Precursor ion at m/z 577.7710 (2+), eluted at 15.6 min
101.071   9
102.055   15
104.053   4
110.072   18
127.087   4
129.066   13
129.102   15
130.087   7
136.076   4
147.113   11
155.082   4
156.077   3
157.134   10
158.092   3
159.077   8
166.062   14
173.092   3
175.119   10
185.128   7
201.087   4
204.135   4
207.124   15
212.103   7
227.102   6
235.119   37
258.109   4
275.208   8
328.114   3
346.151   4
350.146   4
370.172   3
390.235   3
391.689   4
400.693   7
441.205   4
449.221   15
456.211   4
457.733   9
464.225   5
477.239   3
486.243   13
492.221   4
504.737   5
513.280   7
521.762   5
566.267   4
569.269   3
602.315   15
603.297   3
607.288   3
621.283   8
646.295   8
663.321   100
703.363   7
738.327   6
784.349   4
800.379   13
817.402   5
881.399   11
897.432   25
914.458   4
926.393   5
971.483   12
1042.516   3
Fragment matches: a2 (101.071), imm(E) (102.055), imm(H) (110.072), b2 (129.066), imm(Y) (136.076), y1-NH3 (158.092), internal AE-CO (173.092), y1 (175.119), internal AE (201.087), internal PH-CO (207.124), internal PN (212.103), internal EP (227.102), internal PH (235.119), b3 (258.109), y6++ (400.693), y7++ (449.221), a5 (464.225), b5 (492.221), y8-H2O++ (504.737), y4 (566.267), y5-NH3 (646.295), y5 (663.321), y6 (800.379), y7 (897.432)
Possible peptides:
#1 GAEPHPNYNR	very high
Modified residues: none
Chemical formula: C49H71N17O16
Calculated mass: 1153.5265 Da
Intensity explained: 57%
Cleavages seen: 6 of 9
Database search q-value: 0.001
Precursor neutral mass: 1153.527 Da
Specificity: one end was not made by the enzyme
Order taken from the database: G1-A2, N7-N9

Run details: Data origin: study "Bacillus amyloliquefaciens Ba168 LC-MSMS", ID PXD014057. The origin of the sample is Bacillus amyloliquefaciens. Sample conditions: strain: Ba168 (CGMCC 6462); material: culture supernatant proteins; medium: inorganic nitrogen medium (glucose, ammonium sulfate); time: 72 h; extract: ammonium sulfate precipitate, tryptic digest. Protease: trypsin. The mass spectrometer used for acquisition was Q Exactive.